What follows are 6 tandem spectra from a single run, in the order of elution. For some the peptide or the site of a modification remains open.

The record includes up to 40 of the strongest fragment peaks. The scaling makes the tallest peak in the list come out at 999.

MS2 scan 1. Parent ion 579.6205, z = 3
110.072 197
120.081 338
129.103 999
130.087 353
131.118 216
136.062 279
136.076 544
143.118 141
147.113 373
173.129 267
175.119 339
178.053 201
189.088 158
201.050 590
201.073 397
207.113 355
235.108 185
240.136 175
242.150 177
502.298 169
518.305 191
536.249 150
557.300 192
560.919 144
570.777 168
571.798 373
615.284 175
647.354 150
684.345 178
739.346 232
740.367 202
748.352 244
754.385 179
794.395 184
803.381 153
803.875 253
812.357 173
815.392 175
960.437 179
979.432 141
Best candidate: IQEKEE(+57.02)EFENTRK
Conf.: 10%
Alternatives: IQEKEEE(+57.02)FENTRK (prob. 10%); IQEKE(+57.02)EEFENTRK (prob. 10%); IQE(+57.02)KEEEFENTRK (prob. 5%)
Too few site-determining ions to place the modification firmly.
Neutral mass: 1735.840 Da
Peak identities (top candidate):
immonium F	120.08
y1-H2O	129.10
y1-NH3	130.09
y1	147.11
b2	242.15
y4	518.31
y5	647.35
y11-H2O^2	739.35
y11^2	748.35
y12-H2O^2	803.38
y12-NH3^2	803.88

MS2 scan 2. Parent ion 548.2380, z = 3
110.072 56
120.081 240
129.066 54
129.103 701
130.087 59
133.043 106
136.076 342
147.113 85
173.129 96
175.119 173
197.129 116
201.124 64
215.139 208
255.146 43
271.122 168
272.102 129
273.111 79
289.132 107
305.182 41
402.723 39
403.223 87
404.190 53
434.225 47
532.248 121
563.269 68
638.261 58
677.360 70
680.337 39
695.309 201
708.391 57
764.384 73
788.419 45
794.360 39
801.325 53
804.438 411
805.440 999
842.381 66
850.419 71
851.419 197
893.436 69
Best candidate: (+57.02)-NSHQNYFYQNDR
Conf.: 40%
Alternatives: NSH(+57.02)QNYFYQNDR (prob. 25%)
Too few site-determining ions to place the modification firmly.
Neutral mass: 1641.692 Da
Peak identities (top candidate):
immonium H	110.07
immonium F	120.08
immonium Y	136.08
y1	175.12
y3	404.19
y4	532.25
b5	638.26
y5	695.31
b6	801.33
y6	842.38

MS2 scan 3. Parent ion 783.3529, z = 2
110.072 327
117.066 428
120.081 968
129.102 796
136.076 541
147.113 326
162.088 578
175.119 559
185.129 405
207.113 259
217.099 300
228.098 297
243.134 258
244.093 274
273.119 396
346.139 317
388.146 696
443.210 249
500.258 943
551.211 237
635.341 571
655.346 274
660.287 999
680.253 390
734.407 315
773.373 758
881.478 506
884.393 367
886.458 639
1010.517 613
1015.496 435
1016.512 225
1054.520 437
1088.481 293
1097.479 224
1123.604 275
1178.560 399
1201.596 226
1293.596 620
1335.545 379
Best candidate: (+57.02)-SQDYELLC(+57.02)PNGGR
Conf.: 75%
Alternatives: n/a
Neutral mass: 1564.691 Da
Peak identities:
a1	117.07
immonium Y	136.08
y1	175.12
EL internal	243.13
QD internal	244.09
b2	273.12
b3	388.15
y5	500.26
b4	551.21
y6	660.29
b5	680.25
y7	773.37
y8	886.46
y9	1015.50
y10	1178.56
y11	1293.60

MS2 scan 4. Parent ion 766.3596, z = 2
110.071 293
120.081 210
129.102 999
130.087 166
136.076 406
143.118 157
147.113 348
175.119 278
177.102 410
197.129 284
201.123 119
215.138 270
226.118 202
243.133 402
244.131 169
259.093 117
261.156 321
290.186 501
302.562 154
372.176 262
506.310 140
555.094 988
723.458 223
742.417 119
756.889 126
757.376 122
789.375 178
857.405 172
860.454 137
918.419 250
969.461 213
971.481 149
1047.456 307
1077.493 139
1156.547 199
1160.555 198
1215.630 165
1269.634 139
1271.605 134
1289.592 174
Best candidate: IEELEEE(+57.02)VEAER
Conf.: 25%
Alternatives: IEELEEEVEAE(+57.02)R (prob. 25%); IEELEEEVE(+57.02)AER (prob. 25%)
Too few site-determining ions to place the modification firmly.
Neutral mass: 1530.705 Da
Peak identities (top candidate):
y1	175.12
a2	215.14
b2	243.13
b3	372.18
y6	789.38
y7	918.42
y8	1047.46
y9	1160.56
y10	1289.59

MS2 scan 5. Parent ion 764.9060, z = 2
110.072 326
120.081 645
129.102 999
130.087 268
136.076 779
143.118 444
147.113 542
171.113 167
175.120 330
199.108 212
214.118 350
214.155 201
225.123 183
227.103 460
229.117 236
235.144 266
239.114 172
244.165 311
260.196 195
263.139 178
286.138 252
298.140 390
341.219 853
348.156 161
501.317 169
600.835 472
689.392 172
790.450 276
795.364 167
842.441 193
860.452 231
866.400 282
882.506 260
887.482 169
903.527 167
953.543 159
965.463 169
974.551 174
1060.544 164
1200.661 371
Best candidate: (+43.01)-GLDPEALTGKYPPK
Conf.: 80%
Alternatives: n/a
Neutral mass: 1527.797 Da
Peak identities:
y1-H2O	129.10
y1-NH3	130.09
immonium Y	136.08
y1	147.11
b2	214.12
y2	244.17
PEA internal	298.14
y3	341.22
y11^2	600.84
y6	689.39
y7	790.45
y8	903.53
y11	1200.66

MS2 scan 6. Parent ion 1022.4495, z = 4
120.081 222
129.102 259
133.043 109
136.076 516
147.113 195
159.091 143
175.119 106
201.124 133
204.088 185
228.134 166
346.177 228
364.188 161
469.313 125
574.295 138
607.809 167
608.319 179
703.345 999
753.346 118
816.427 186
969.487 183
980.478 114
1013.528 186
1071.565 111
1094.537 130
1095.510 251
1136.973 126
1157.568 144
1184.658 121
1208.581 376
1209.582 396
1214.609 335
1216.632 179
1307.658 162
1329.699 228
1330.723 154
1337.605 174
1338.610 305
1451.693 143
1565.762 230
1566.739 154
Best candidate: GSINVHVSADDLVSC(+57.02)C(+57.02)VTC(+57.02)GM(+15.99)GC(+57.02)NGGFPGAAWHYWVK picked at isotope +2
Conf.: 40%
Alternatives: GSINVHVSADDLVSC(+57.02)C(+57.02)VTC(+57.02)GM(+15.99)GC(+57.02)N(+0.98)GGFPGAAWHYWVK picked at isotope +1 (prob. 20%)
A deamidated peptide is hard to tell from a heavier isotope of the unmodified one.
Neutral mass: 4085.769 Da (M+2 peak)
Peak identities (top candidate):
immonium F	120.08
y1-H2O	129.10
immonium C(cam)	133.04
immonium Y	136.08
y1	147.11
immonium W	159.09
y10^2	607.81
b6	608.32
b10	980.48
b11	1095.51
b12	1208.58
b12 M+1	1209.58
y10	1214.61
b13	1307.66

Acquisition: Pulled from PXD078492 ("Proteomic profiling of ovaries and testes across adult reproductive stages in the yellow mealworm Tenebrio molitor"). The sample was taken from Tenebrio molitor. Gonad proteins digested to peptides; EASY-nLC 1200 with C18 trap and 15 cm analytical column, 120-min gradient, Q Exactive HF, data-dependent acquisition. Sample conditions: material: ovary; time: 1 days post-eclosion. The proteins were cleaved with trypsin. The instrument in this experiment was Q Exactive HF; ions were fragmented by HCD.